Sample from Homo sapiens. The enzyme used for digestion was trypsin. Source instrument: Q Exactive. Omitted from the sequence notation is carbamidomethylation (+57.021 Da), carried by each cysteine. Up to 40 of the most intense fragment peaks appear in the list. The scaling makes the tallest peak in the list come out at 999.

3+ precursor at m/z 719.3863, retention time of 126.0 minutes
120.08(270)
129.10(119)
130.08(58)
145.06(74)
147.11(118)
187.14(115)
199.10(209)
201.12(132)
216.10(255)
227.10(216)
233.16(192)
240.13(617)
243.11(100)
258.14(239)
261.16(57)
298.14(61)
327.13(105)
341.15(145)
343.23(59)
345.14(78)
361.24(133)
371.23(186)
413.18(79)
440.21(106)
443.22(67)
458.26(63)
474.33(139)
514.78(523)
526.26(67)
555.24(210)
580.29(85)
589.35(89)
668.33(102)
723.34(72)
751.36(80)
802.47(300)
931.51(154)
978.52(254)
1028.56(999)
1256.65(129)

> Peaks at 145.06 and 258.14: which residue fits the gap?
Gap 113.08: leucine or isoleucine (L/I), residue mass 113.08.

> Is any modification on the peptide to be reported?
Reportable modification: yes; carbamylation on the N-terminus.

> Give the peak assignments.
y1 +K	147.11
y3 +TL	361.24
y4 +I	474.33
y5 +D	589.35
y7 +NV	802.47
y8 +E	931.51
y9 +P	1028.56
y9^2	514.78
b1 +[Carbamyl]-T	145.06
b2 +I	258.14
b3 +L	371.23
b4 +S	458.26
y1-H2O	129.10
y1-NH3	130.08
b2-H2O	240.13
a3	343.23
internal LS	201.12
internal PE	227.10
internal NQ	243.11
internal PEN	341.15
internal PENV	440.21
internal PENVD	555.24
internal PENVDI	668.33

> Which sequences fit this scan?
[Carbamyl]-TILSNQTVDIPENVDITLK
Probability correct: 90%

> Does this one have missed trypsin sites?
Missed sites: 0.